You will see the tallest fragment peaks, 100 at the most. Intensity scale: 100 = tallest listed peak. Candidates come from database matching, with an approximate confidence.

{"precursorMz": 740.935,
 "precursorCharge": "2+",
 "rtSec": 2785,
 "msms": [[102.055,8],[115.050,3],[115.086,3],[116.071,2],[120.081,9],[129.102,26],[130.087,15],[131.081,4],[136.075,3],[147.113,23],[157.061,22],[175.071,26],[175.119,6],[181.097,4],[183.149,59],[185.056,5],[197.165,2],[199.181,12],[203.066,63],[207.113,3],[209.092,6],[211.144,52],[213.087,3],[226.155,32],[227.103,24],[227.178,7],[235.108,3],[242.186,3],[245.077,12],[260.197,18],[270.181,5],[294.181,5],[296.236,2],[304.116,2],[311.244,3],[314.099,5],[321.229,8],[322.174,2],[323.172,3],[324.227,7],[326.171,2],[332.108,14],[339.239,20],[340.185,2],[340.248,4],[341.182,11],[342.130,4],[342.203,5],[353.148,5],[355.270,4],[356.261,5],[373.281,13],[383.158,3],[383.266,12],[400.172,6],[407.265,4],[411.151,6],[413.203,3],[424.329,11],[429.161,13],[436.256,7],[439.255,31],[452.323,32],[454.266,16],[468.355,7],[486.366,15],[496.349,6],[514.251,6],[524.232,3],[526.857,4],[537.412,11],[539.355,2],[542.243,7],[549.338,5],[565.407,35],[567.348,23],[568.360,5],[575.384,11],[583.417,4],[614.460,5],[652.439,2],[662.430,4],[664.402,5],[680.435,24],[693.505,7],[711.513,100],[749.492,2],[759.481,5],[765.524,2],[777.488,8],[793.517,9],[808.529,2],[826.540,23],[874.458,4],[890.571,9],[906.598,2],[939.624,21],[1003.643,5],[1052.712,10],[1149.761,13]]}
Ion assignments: {"147.113": "y1", "260.197": "y2", "373.281": "y3", "486.366": "y4", "614.460": "y5", "711.513": "y6", "356.261": "y6++", "826.540": "y7", "939.624": "y8", "1052.712": "y9", "526.857": "y9++", "1149.761": "y10", "575.384": "y10++", "203.066": "b2", "332.108": "b3", "429.161": "b4", "542.243": "b5", "129.102": "y1-H2O", "130.087": "y1-NH3", "242.186": "y2-H2O", "355.270": "y3-H2O", "468.355": "y4-H2O", "808.529": "y7-H2O", "185.056": "b2-H2O", "314.099": "b3-H2O", "411.151": "b4-H2O", "524.232": "b5-H2O", "175.071": "a2", "304.116": "a3", "514.251": "a5", "322.174": "int(EPL-H2O)", "324.227": "int(PLI)", "326.171": "int(IDP)", "339.239": "int(PKL)", "340.185": "int(EPL)", "341.182": "int(DPK)", "342.130": "int(DEP)", "342.203": "int(LID)", "439.255": "int(PLID)", "452.323": "int(PKLL)", "454.266": "int(IDPK)", "565.407": "int(PKLLL)", "664.402": "int(PLIDPK)", "102.055": "imm. E"}
Peptide call: SDEPLIDPKLLLK
Chance of being right: 0.99
Mods: none | Calculated mass: 1479.8548 Da | Share of listed intensity explained: 57% | Measured neutral mass: 1479.855 Da | Stretches of unproven order: S1-D2

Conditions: Sample conditions: run type: standard. Fragmentation | HCD. No biological sample was used; the peptides were synthesised.